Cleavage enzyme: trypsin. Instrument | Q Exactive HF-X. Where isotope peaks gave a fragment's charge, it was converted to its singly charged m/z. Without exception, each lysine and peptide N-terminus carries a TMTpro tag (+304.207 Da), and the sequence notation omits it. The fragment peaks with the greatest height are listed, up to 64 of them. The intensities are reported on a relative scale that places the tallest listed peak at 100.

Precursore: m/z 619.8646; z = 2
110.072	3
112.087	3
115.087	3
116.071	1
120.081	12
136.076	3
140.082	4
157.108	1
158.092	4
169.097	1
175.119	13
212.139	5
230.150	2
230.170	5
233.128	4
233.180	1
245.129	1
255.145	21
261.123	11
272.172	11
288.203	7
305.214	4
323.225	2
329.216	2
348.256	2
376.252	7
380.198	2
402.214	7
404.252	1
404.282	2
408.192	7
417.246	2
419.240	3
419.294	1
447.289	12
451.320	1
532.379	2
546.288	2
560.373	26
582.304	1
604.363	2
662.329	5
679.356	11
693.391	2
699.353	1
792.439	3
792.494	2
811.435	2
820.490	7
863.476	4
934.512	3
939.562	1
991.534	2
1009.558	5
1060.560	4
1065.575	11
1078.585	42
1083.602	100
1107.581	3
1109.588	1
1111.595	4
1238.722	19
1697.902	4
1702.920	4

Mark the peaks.
175.119 [y1], 272.172 [y2], 419.240 [y3], 582.304 [y4], 679.356 [y5], 792.439 [y6], 863.476 [y7], 376.252 [b1], 447.289 [b2], 560.373 [b3], 820.490 [b5], 157.108 [y1-H2O], 158.092 [y1-NH3], 255.145 [y2-NH3], 402.214 [y3-NH3], 662.329 [y5-NH3], 348.256 [a1], 419.294 [a2], 532.379 [a3], 792.494 [a5], 1238.722 [p], 408.192 [int. PYF], 112.087 [immonium R-NH3], 120.081 [immonium F], 136.076 [immonium Y], 305.214 [tag ion]

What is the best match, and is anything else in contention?
1. AALPYFPR [99%]

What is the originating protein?
Olfactomedin-like protein 3 (OLFML3, Q9NRN5), residues 360 to 367.

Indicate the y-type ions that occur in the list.
y1, y2, y3, y4, y5, y6 and y7.

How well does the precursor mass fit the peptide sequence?
The theoretical m/z is 619.8645, which gives an error of +0.2 ppm.

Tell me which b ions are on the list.
b1, b2, b3 and b5.